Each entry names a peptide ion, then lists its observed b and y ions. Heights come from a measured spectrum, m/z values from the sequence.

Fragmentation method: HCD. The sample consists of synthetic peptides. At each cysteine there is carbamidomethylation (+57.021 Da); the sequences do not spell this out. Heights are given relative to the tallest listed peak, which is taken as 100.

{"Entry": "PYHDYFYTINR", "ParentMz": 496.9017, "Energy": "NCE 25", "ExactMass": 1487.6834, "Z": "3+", "peaks": [[175.1190,5,"y(1)"],[201.6266,3,"y(3)++"],[252.1505,8,"y(4)++"],[257.1082,4,"b(4)++"],[261.1234,1,"b(2)"],[289.1619,17,"y(2)"],[333.6821,13,"y(5)++"],[338.6399,14,"b(5)++"],[398.1823,44,"b(3)"],[402.2459,41,"y(3)"],[407.2163,2,"y(6)++"],[412.1741,13,"b(6)++"],[488.7480,5,"y(7)++"],[493.7058,4,"b(7)++"],[503.2936,100,"y(4)"],[513.2092,19,"b(4)"],[544.2296,5,"b(8)++"],[614.7909,3,"y(9)++"],[666.3569,54,"y(5)"],[676.2725,28,"b(5)"],[696.3226,4,"y(10)++"],[813.4254,8,"y(6)"],[823.3409,41,"b(6)"],[986.4043,6,"b(7)"]]}

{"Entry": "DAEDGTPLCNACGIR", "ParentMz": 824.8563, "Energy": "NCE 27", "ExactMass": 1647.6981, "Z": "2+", "peaks": [[175.1190,5,"y(1)"],[187.0713,9,"b(2)"],[288.2030,1,"y(2)"],[316.1139,7,"b(3)"],[345.2245,4,"y(3)"],[431.1409,5,"b(4)"],[482.2286,1,"y(8)++"],[488.1623,3,"b(5)"],[505.2551,5,"y(4)"],[530.7549,25,"y(9)++"],[576.2922,4,"y(5)"],[581.2788,3,"y(10)++"],[589.2100,13,"b(6)"],[609.7896,1,"y(11)++"],[667.3030,1,"y(12)++"],[686.2628,1,"b(7)"],[690.3351,8,"y(6)"],[731.8243,1,"y(13)++"],[799.3469,1,"b(8)"],[850.3658,14,"y(7)"],[959.3775,1,"b(9)"],[963.4499,4,"y(8)"],[1060.5027,100,"y(9)"],[1144.4575,1,"b(11)"],[1161.5503,4,"y(10)"],[1218.5718,7,"y(11)"],[1333.5988,5,"y(12)"],[1462.6414,1,"y(13)"]]}

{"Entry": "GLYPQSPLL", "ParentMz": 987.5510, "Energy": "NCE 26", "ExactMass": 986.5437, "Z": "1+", "peaks": [[334.1761,3,"b(3)"],[342.2387,13,"y(3)"],[429.2708,17,"y(4)"],[646.3195,24,"b(6)"],[654.3821,100,"y(6)"],[743.3723,2,"b(7)"],[817.4454,23,"y(7)"],[856.4564,11,"b(8)"]]}